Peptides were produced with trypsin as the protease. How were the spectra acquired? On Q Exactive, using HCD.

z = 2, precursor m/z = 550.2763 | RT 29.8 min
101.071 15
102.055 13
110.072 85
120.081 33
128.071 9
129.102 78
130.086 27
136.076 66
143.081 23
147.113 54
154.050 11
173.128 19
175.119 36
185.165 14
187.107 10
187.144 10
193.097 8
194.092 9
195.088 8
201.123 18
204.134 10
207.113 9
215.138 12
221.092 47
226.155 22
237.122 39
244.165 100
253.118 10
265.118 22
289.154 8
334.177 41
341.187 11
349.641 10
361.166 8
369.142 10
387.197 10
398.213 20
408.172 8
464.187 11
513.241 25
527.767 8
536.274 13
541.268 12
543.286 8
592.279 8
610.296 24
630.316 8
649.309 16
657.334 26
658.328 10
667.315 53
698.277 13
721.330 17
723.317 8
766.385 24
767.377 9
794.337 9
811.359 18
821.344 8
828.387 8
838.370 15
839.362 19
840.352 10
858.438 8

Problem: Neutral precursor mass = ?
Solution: 1098.538 Da, where the mass equals 2 times (m/z − 1.00728).

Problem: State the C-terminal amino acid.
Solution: K, that is, lysine.

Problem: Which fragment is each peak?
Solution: 147.113 -> y(1), 204.134 -> y(2), 398.213 -> y(4), 513.241 -> y(5), 610.296 -> y(6), 667.315 -> y(7), 766.385 -> y(8), 221.092 -> b(2), 334.177 -> b(3), 129.102 -> y(1)-H2O, 130.086 -> y(1)-NH3, 187.107 -> y(2)-NH3, 193.097 -> a(2), 464.187 -> internal PN[+0.9840]GHG, 110.072 -> imm H, 136.076 -> imm Y

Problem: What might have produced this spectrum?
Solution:
1. YGLVGPN[+0.9840]GHGK	0.90

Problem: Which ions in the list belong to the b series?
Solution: b2 and b3.

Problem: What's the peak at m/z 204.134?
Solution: m/z 204.134 represents y(2), namely the last 2 residues (GK), charge 1+.

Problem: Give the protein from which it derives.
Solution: ATP-binding cassette sub-family F member 1 (Dmel\CG1703, Q9VYW4), residues 380 to 390.